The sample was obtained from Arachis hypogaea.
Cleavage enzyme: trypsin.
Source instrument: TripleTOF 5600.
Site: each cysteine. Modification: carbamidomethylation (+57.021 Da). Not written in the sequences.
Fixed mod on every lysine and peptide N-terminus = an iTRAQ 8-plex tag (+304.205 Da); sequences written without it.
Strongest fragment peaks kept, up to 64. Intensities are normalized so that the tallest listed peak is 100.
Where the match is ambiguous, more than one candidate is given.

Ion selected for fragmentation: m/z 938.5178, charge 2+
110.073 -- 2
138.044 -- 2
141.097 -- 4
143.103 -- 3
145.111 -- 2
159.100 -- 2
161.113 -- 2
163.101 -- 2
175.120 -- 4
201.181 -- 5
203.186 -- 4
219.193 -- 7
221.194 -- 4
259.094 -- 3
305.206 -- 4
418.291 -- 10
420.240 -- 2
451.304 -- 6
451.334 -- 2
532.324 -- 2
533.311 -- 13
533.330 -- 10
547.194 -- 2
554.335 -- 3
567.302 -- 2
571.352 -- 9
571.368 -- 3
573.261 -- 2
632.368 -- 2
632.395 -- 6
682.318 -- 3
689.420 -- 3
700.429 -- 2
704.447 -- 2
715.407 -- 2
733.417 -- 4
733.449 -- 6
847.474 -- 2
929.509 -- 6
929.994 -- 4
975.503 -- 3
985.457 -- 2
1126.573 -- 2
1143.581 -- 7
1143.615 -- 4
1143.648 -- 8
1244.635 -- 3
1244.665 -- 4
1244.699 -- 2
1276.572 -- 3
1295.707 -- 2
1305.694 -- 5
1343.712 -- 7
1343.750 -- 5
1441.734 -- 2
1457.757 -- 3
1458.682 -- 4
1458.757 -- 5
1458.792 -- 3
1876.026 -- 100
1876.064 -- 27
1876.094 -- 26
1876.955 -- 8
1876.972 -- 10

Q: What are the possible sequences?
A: {"LDVTPAQFEPSLVR": "99%"}

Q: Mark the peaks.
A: y1 (175.12) | b1 (418.29) | b2 (533.33) | y5-NH3 (554.34) | y5 (571.35) | b3 (632.40) | b4 (733.45) | y7 (847.47) | precursor-H2O++ (929.51) | y10-NH3 (1126.57) | y10 (1143.62) | y11 (1244.67) | b9 (1305.69) | y12 (1343.75) | y13-NH3 (1441.73) | y13 (1458.76) | precursor (1876.06)

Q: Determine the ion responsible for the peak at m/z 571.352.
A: Ion: y5. m/z: 571.352. Corresponds to the last 5 residues (PSLVR), charge 1+.

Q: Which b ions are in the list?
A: b1, b2, b3, b4 and b9.

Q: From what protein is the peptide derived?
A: Alpha-mannosidase (Ahy_A10g047800, A0A445B3J8), residues 600 to 613; it is shared, with other genes numbering 1.

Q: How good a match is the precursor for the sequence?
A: The calculated m/z is 938.5277, so the error is -10.6 ppm.